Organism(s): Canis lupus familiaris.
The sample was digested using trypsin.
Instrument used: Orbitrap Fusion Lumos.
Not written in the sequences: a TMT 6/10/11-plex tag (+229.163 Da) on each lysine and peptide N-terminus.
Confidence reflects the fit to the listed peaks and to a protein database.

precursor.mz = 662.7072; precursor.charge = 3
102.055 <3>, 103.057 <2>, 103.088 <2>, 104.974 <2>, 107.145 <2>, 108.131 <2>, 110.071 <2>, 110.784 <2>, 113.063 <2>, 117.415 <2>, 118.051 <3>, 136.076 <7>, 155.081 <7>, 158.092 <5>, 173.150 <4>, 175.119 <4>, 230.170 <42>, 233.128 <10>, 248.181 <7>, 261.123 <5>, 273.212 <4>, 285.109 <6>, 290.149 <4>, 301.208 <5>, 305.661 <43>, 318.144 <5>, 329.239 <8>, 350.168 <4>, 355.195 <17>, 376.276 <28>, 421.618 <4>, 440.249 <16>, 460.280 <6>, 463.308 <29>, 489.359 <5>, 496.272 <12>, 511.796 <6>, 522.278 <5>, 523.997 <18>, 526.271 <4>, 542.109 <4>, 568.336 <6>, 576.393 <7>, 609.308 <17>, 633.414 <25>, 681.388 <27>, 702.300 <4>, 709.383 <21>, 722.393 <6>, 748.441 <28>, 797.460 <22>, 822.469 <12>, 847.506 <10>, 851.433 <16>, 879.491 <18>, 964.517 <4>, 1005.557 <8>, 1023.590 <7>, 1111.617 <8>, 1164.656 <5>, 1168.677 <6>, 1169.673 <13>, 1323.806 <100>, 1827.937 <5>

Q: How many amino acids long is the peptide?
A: Residues: 14.

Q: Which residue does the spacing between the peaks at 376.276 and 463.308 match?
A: The distance between the peaks is 87.032, which fits the residue mass of serine (S), 87.032.

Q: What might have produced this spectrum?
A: EHNVLGPYVDGLSK
Certainty: 0.99
Close rivals: none in contention

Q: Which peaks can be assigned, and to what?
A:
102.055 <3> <immonium E>, 103.057 <2> <unknown>, 103.088 <2> <unknown>, 104.974 <2> <unknown>, 107.145 <2> <unknown>, 108.131 <2> <unknown>, 110.071 <2> <immonium H>, 110.784 <2> <unknown>, 113.063 <2> <unknown>, 117.415 <2> <unknown>, 118.051 <3> <unknown>, 136.076 <7> <immonium Y>, 155.081 <7> <unknown>, 158.092 <5> <unknown>, 173.150 <4> <unknown>, 175.119 <4> <unknown>, 230.170 <42> <whole tag>, 233.128 <10> <unknown>, 248.181 <7> <unknown>, 261.123 <5> <unknown>, 273.212 <4> <unknown>, 285.109 <6> <unknown>, 290.149 <4> <unknown>, 301.208 <5> <unknown>, 305.661 <43> <b3(2+)>, 318.144 <5> <internal GPY>, 329.239 <8> <unknown>, 350.168 <4> <unknown>, 355.195 <17> <b4(2+)>, 376.276 <28> <y1>, 421.618 <4> <unknown>, 440.249 <16> <b6(2+)>, 460.280 <6> <unknown>, 463.308 <29> <y2>, 489.359 <5> <unknown>, 496.272 <12> <b2>, 511.796 <6> <unknown>, 522.278 <5> <unknown>, 523.997 <18> <unknown>, 526.271 <4> <unknown>, 542.109 <4> <unknown>, 568.336 <6> <unknown>, 576.393 <7> <y3>, 609.308 <17> <unknown>, 633.414 <25> <y4>, 681.388 <27> <a4>, 702.300 <4> <unknown>, 709.383 <21> <b4>, 722.393 <6> <unknown>, 748.441 <28> <y5>, 797.460 <22> <unknown>, 822.469 <12> <b5>, 847.506 <10> <y6>, 851.433 <16> <unknown>, 879.491 <18> <b6>, 964.517 <4> <unknown>, 1005.557 <8> <unknown>, 1023.590 <7> <unknown>, 1111.617 <8> <unknown>, 1164.656 <5> <y9>, 1168.677 <6> <unknown>, 1169.673 <13> <unknown>, 1323.806 <100> <unknown>, 1827.937 <5> <unknown>

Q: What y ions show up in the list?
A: y1, y2, y3, y4, y5, y6 and y9.

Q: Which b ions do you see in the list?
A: b2, b3, b4, b5 and b6.